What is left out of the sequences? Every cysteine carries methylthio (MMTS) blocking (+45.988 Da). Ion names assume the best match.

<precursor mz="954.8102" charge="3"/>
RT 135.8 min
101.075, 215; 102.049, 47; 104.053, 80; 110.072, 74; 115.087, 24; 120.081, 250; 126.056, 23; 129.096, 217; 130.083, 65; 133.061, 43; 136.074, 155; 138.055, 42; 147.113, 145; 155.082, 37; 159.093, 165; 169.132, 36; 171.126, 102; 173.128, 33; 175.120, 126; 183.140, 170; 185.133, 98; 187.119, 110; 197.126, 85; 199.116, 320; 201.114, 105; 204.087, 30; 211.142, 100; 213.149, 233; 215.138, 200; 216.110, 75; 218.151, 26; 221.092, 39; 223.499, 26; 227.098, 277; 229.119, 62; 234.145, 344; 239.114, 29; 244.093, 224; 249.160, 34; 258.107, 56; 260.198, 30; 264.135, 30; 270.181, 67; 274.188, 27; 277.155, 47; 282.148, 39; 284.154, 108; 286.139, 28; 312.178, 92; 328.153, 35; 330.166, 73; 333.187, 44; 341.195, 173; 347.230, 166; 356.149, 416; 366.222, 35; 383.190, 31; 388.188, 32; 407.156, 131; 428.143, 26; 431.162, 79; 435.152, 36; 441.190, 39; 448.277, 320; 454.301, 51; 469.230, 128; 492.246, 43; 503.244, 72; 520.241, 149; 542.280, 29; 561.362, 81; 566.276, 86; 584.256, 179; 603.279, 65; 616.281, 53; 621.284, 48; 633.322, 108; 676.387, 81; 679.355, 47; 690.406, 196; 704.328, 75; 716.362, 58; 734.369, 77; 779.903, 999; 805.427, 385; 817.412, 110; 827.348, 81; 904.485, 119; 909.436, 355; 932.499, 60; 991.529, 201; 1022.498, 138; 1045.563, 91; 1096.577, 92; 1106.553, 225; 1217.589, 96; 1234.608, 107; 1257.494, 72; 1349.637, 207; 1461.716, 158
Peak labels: 805.427 y7, 909.436 y16²⁺, 234.145 y2, 448.277 y4, 1106.553 y10, 1349.637 y12, 991.529 y9, 584.256 int(PEEID), 347.230 y3, 136.074 Imm-Y, 520.241 b4, 147.113 y1, 407.156 int(DQY), 469.230 int(LPEE), 904.485 y8, 817.412 b7-H2O, 633.322 b5, 1234.608 y11, 1217.589 y11-NH3, 1045.563 b9, 676.387 y6, 561.362 y5, 734.369 b6, 330.166 int(DIT), 229.119 b2, 716.362 b6-H2O, 492.246 a4
Likeliest peptide: LDQYLTTPLPEEIDQDSVEDITISK, near certain, 99%
Formula: C125H200N28O48
Calculated monoisotopic mass: 2861.4070 Da
Mass error: +0.6 ppm
Explained intensity: 36%
Residues whose order the peaks leave open: L1-D2, Q3-Y4, T7-L9, P10-I13

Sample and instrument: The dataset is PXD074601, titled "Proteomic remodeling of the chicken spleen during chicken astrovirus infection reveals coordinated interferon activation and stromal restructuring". Species of origin: Gallus gallus. Recorded for this sample: strain: specific-pathogen-free White Leghorn; material: spleen; time: 4 days post-infection. Cleaved with trypsin. Recorded on Q Exactive.